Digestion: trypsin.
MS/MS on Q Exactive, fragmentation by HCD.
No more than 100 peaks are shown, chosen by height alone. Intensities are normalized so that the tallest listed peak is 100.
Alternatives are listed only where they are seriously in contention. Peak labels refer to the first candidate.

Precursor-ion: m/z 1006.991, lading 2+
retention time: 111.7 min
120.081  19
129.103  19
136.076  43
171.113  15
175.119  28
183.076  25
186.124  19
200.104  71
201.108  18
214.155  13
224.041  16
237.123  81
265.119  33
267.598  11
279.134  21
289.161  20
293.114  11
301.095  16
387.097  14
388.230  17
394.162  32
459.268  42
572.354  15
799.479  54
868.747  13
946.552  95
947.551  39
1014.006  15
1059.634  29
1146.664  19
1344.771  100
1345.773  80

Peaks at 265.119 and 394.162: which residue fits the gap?
The gap comes to 129.043. The residue that fits is glutamate (E), residue mass 129.043.

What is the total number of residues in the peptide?
Residue count: 18.

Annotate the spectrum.
120.081 is immonium F, 136.076 is immonium Y, 171.113 is internal GI, 175.119 is y1, 237.123 is a2, 265.119 is b2, 289.161 is y2, 293.114 is internal YE, 388.230 is y3, 394.162 is b3, 459.268 is y4, 572.354 is y5, 799.479 is y8, 946.552 is y9, 947.551 is y9 M+1, 1059.634 is y10, 1146.664 is y11, 1344.771 is y13, 1345.773 is y13 M+1

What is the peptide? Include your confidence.
#1 TYEC[+57.0215]DPTSIFGGIIAVNR (prob. 0.99)

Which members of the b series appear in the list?
b2 and b3.

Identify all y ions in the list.
y1, y2, y3, y4, y5, y8, y9, y10, y11 and y13.

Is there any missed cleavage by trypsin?
The peptide contains none.